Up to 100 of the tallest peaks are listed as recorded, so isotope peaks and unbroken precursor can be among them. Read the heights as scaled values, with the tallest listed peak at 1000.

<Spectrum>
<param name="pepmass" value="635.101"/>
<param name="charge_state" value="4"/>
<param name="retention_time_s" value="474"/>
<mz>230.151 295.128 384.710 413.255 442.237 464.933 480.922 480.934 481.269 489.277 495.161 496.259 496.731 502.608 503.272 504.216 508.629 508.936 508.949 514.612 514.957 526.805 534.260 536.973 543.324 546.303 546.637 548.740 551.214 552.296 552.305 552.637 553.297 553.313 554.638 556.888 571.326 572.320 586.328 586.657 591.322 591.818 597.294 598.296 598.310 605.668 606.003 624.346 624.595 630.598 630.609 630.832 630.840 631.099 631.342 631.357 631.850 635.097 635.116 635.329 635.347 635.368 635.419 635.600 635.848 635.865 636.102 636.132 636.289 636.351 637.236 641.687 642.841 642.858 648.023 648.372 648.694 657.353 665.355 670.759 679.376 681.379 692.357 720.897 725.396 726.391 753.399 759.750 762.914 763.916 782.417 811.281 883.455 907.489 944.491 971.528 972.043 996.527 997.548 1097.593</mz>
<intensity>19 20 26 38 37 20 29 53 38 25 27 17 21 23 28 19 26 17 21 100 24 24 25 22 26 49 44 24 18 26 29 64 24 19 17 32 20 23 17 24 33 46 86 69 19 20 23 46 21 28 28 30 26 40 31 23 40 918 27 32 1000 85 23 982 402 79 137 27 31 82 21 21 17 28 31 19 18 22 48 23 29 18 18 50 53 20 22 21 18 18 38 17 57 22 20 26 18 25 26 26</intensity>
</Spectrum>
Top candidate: RARPDAEKKEMKTITGKTFSSR, 0.99
Modifications: none | Monoisotopic mass: 2536.3544 Da | Intensity explained: 67% | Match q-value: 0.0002 | Source protein: Actin-related protein 2/3 complex subunit 2 (Arpc2, Q9CVB6) | Taxon: Mus musculus | Residues the ladder does not order: R1-D5, E7-K9, M11-K12, F19-R22
Identified fragments: 442.24 = y8(2+), 480.93 = b12(3+), 481.27 = b12(3+) isotope, 496.26 = y4, 514.61 = b13(3+), 526.81 = b9(2+), 552.31 = b14(3+), 591.32 = b10(2+), 591.82 = b10(2+) isotope, 597.29 = y5, 598.30 = y5 isotope, 624.35 = y16(3+), 630.60 = precursor-18(4+), 630.84 = precursor-17(4+), 635.10 = precursor(4+), 635.35 = precursor(4+) isotope, 635.60 = precursor(4+) 2nd isotope, 635.85 = precursor(4+) 3rd isotope, 648.02 = y17(3+), 681.38 = b18(3+), 720.90 = b12(2+), 725.40 = y6, 762.91 = b13-17(2+), 782.42 = y7, 883.46 = y8, 907.49 = b8-17, 971.53 = y17(2+), 1097.59 = y10

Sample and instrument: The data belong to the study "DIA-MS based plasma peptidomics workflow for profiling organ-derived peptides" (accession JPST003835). The biological material was derived from Mus musculus. Sample details: material: liver; extract: endogenous peptide extract. Measurement was carried out with no protease digestion. The mass spectrometer was timsTOF HT.